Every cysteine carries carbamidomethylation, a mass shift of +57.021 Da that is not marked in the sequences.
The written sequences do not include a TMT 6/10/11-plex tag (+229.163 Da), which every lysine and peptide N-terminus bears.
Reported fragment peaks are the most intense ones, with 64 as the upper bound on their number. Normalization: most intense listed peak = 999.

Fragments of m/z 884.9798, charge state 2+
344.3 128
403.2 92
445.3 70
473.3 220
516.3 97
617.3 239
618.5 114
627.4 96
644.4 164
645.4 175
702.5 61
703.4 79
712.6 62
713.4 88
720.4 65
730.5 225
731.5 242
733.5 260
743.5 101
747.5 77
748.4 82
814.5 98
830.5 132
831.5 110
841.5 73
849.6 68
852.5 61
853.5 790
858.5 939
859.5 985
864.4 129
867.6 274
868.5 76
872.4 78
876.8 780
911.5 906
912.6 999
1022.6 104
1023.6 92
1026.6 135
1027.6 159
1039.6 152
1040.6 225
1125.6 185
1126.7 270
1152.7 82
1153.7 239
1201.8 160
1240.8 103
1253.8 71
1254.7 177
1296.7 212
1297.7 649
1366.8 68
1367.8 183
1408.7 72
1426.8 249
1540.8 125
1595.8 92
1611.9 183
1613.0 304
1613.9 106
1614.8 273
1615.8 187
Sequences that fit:
#1 NEGSLQPAVQIGNGR (prob. 99%)
Modifications: only the fixed ones; Mass error: +1.1 ppm; Matched intensity: 35%; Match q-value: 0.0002; Source protein: Alpha-1,3-mannosyl-glycoprotein 4-beta-N-acetylglucosaminyltransferase A (MGAT4A, Q9UM21); Position in protein: 118-132; Observed mass: 1767.945 Da; Order not shown by the fragments: G3-S4, G12-R15
Peak annotations: 858.5 b6, 911.5 y9, 617.3 b4, 730.5 b5, 473.3 b2, 1296.7 y13, 1125.6 b9, 644.4 y6, 1039.6 y10, 1026.6 b8, 830.5 a6, 344.3 b1, 618.5 b4 iso1, 1022.6 y10-NH3, 743.5 y7, 814.5 y8, 516.3 y5, 627.4 y6-NH3, 403.2 y4, 713.4 b5-NH3, 1152.7 y11, 841.5 b6-NH3, 1408.7 y14-NH3, 1253.8 b10, 445.3 a2, 1366.8 b11, 702.5 a5

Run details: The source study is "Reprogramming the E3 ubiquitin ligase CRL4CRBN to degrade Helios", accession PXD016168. Species sampled: Homo sapiens. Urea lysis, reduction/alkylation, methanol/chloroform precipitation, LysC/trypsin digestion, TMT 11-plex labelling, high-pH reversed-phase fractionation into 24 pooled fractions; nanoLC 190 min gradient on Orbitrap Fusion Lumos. Conditions of this sample: run type: fraction series; strain: Jurkat; material: cells; health: T-cell acute lymphoblastic leukemia cell line; time: 4 hours; tmt channels: vehicle (DMSO) x3, ALV1 1 µM, ALV2 1 µM; fraction: 23. Cleavage enzyme: trypsin. Fragmentation was carried out by CID, with Orbitrap Fusion Lumos as the instrument. Low-resolution MS/MS; allow 0.5 m/z on fragment masses.